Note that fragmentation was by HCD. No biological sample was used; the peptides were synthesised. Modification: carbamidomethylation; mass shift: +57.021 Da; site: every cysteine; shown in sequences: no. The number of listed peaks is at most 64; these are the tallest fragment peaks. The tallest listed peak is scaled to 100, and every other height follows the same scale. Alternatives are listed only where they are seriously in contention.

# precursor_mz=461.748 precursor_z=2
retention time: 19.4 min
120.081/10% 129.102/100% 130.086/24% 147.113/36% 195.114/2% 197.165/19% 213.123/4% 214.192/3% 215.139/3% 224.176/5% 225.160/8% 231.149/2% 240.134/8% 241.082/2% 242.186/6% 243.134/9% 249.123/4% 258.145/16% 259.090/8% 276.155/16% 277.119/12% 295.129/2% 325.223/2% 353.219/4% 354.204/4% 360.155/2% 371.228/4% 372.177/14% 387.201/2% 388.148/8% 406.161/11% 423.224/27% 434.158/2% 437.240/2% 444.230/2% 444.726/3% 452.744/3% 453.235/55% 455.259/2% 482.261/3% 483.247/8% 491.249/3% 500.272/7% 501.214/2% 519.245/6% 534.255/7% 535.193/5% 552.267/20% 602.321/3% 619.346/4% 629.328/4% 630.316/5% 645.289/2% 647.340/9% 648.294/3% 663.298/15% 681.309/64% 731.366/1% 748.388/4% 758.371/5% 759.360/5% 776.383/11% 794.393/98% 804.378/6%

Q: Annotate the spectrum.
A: y1 (147.11); y2 (276.16); y3 (423.22); y4 (552.27); y5 (681.31); y6 (794.39); b2 (242.19); b3 (371.23); b4 (500.27); b5 (647.34); b6 (776.38); y1-H2O (129.10); y1-NH3 (130.09); y2-H2O (258.15); y4-H2O (534.26); y5-H2O (663.30); b2-H2O (224.18); b2-NH3 (225.16); b3-H2O (353.22); b3-NH3 (354.20); b4-H2O (482.26); b4-NH3 (483.25); b5-H2O (629.33); b5-NH3 (630.32); b6-H2O (758.37); b6-NH3 (759.36); a2 (214.19); a5 (619.35); a6 (748.39); precursor-H2O^2 (452.74); precursor-NH3^2 (453.24); internal-LE-CO (215.14); internal-EE-H2O (241.08); internal-LE (243.13); internal-EF-CO (249.12); internal-EE (259.09); internal-EF (277.12); internal-LEE (372.18); internal-EEF-H2O (388.15); internal-EEF (406.16); internal-LEEF (519.25); immonium F (120.08)

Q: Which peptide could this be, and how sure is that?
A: KLEEFEK, 99%

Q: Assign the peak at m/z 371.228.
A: mz=371.228; ion=b3; description=the first 3 residues (KLE), charge 1+

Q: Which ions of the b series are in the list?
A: b2, b3, b4, b5 and b6.